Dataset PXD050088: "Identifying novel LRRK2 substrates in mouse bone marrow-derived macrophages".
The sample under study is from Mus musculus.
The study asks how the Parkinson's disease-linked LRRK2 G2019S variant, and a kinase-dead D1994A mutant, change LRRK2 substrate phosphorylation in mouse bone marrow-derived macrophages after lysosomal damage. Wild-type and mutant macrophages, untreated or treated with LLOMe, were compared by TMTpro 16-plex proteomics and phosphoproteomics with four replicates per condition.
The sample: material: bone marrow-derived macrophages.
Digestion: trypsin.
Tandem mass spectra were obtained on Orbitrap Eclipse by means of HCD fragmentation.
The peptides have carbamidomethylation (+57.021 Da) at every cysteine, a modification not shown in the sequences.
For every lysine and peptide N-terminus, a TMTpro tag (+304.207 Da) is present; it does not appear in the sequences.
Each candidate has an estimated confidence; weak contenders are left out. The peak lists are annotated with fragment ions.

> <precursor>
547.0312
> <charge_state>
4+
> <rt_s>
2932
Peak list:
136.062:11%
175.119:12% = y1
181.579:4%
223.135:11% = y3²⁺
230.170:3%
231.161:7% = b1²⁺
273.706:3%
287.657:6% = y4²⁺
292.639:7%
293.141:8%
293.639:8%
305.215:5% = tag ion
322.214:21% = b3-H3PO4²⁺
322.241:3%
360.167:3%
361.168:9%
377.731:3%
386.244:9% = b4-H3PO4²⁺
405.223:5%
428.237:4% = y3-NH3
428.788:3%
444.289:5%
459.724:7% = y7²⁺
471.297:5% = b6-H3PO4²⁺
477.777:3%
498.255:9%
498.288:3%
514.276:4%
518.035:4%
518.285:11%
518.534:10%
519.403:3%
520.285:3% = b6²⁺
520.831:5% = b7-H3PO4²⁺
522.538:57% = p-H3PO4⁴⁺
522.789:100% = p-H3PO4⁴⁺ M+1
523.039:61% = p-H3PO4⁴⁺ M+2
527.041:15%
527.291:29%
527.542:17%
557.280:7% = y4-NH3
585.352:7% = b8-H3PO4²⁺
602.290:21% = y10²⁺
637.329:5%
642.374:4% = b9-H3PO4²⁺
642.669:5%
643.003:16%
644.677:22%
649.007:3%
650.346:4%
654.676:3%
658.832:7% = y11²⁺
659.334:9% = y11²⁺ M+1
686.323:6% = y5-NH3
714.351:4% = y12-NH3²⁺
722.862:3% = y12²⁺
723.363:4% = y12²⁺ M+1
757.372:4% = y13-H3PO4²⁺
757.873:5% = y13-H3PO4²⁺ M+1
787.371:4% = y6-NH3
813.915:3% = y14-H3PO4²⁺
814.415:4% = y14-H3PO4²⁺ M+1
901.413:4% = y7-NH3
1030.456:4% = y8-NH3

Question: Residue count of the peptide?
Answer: 15 amino acid residues.

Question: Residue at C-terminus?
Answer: R (arginine).

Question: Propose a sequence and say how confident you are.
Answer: {"RLS(ph)QIGVENTEENRR": 0.99}

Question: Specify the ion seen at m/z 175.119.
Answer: You are looking at y1 at m/z 175.119, which corresponds to the last residue (R), charge 1+.

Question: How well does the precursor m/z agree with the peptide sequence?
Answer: The calculated m/z equals 547.0316; accordingly, the error equals -0.7 ppm.